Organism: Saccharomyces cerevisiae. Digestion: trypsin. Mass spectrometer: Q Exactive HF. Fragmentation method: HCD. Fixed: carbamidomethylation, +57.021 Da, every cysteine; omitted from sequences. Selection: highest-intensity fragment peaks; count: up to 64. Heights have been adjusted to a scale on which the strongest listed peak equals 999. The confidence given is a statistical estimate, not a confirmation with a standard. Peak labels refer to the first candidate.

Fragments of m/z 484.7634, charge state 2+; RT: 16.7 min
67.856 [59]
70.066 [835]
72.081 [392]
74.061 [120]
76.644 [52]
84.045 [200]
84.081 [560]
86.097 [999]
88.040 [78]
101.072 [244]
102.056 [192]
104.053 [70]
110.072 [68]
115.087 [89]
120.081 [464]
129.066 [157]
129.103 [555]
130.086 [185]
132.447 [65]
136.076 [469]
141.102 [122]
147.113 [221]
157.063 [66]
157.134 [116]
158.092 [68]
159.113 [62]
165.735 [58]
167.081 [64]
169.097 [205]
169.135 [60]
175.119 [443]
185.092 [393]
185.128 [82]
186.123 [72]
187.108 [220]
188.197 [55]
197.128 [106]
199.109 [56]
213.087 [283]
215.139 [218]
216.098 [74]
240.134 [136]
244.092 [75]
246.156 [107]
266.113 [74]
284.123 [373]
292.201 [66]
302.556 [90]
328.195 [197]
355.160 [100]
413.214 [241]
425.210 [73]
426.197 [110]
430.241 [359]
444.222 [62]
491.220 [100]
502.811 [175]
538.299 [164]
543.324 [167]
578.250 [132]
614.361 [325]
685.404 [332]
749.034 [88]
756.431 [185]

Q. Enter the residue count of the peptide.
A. Residues: 10.

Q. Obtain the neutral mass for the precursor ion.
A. 967.512 Da, which is the difference m/z − 1.00728 multiplied by 2.

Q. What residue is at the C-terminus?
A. The residue is arginine (R).

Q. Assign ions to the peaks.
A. 70.066: Imm-P, 86.097: Imm-L/I, 88.040: a1, 141.102: internal PA-CO, 157.134: internal AI-CO, 158.092: y1-NH3, 169.097: internal PA, 175.119: y1, 185.092: a2, 185.128: internal AI, 213.087: b2, 240.134: internal PAA, 246.156: y2, 266.113: b3-H2O, 284.123: b3, 355.160: b4, 413.214: y4-NH3, 426.197: b5, 430.241: y4, 543.324: y5, 614.361: y6, 685.404: y7, 756.431: y8

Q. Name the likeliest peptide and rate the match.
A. {"DPAAAIPSAR": 0.99}

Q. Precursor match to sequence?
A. The calculated m/z equals 484.7616; accordingly, the error equals +3.7 ppm.

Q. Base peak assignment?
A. The signal at m/z 86.097 is annotated Imm-L/I: the immonium ion of leucine or isoleucine.

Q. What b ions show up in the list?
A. b2, b3, b4 and b5.